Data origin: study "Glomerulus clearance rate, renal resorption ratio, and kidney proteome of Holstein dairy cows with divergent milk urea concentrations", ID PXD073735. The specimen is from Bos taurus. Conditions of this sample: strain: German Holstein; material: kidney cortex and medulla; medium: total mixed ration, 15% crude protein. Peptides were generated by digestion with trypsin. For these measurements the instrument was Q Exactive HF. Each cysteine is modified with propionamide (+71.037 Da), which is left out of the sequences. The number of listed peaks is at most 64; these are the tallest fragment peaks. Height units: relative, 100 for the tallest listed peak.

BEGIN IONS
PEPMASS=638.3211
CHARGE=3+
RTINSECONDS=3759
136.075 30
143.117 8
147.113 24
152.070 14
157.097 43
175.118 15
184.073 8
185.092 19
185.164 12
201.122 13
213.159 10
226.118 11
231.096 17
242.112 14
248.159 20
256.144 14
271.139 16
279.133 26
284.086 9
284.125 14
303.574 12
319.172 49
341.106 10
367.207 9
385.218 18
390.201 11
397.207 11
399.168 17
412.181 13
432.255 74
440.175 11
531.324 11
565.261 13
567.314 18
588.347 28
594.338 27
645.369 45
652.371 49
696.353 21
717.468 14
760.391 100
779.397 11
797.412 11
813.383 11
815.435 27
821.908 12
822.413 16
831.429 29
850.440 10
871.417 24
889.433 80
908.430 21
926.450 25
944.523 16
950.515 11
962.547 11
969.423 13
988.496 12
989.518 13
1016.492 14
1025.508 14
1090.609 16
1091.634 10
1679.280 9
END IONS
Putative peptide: IGPEGLETEVENGGVLGSR
Certainty: 90%
Modifications: none | Formula: C80H133N23O31 | Monoisotopic mass: 1911.9538 Da | Precursor mass error: -6.4 ppm | Explained intensity: 31% | Bond coverage: 12 of 18 | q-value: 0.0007 | Precursor neutral mass: 1911.941 Da | Stretches of unproven order: I1-E4, G5-L6, E11-N12, G17-S18
Fragment matches: [(143.117, "a(2)"), (175.118, "y(1)"), (284.125, "GPE internal"), (319.172, "y(3)"), (397.207, "b(4)"), (432.255, "y(4)"), (531.324, "y(5)"), (567.314, "b(6)"), (588.347, "y(6)"), (645.369, "y(7)"), (696.353, "b(7)"), (779.397, "b(8)-H2O"), (797.412, "b(8)"), (871.417, "y(9)-NH3"), (908.430, "b(9)-H2O"), (926.450, "b(9)"), (1025.508, "b(10)")]